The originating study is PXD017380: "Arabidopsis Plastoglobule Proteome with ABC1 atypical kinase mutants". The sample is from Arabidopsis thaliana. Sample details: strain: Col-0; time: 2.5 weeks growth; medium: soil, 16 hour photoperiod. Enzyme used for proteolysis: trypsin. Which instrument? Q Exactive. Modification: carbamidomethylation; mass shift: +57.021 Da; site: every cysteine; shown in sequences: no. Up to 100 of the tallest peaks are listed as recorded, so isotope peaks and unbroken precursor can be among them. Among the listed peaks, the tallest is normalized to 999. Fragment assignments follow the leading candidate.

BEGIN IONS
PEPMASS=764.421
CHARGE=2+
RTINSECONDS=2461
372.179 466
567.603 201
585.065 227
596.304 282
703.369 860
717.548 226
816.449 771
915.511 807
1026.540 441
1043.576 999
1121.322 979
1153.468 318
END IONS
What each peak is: y_9 = 1043.576; y_6 = 703.369; y_8 = 915.511; y_7 = 816.449; b_3 = 372.179; y_9-17 = 1026.540; b_5-17 = 596.304
Peptide candidates:
#1 EELLQVLGLQEEK	very likely, 90%
Modified residues: none
Formula: C67H114N16O24
Monoisotopic mass: 1526.8192 Da
Backbone bonds with an ion: 5 of 12
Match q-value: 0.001
Neutral mass: 1526.827 Da
Stretches of unproven order: E1-L3, G8-K13